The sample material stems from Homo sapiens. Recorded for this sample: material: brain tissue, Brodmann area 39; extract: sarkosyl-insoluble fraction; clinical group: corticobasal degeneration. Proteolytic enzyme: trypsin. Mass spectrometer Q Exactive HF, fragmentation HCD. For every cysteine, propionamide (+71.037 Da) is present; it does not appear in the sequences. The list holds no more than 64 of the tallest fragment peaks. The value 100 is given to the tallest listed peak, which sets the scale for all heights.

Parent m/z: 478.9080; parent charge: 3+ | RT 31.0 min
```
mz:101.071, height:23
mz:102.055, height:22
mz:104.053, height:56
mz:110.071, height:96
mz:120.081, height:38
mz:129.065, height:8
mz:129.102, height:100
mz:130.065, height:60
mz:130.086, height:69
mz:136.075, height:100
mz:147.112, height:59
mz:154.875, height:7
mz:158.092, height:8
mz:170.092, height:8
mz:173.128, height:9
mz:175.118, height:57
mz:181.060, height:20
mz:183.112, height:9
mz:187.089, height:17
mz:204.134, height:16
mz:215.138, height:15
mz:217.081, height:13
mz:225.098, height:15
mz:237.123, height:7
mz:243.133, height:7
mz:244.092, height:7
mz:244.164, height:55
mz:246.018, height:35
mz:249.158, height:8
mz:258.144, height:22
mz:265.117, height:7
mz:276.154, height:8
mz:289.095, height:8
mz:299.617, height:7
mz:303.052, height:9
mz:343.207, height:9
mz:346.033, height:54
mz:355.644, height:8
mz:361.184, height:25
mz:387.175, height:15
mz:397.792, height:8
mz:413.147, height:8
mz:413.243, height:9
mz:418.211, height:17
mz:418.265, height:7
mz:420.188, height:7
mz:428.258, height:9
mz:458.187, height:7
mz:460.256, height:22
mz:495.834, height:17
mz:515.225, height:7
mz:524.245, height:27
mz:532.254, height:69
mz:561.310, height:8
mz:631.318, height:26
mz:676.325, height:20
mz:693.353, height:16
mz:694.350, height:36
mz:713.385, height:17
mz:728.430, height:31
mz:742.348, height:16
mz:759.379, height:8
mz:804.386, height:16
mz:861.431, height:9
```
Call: KMTVTDQVNCPK
How sure: 99%
Also possible: nothing close
Formula: C59H103N17O20S2; Precursor mass error: +1.0 ppm; Explained intensity: 39%; Cleavages seen: 9 of 11; Protein's organism: Homo sapiens; Order taken from the database: K1-T3
Peak labels:
* 101.071 = imm Q
* 104.053 = imm M
* 129.102 = y1-H2O
* 130.086 = y1-NH3
* 147.112 = y1
* 244.164 = y2
* 361.184 = b3
* 418.211 = y3
* 460.256 = b4
* 515.225 = y4-NH3
* 532.254 = y4
* 561.310 = b5
* 631.318 = y5
* 676.325 = b6
* 742.348 = y6-NH3
* 759.379 = y6
* 804.386 = b7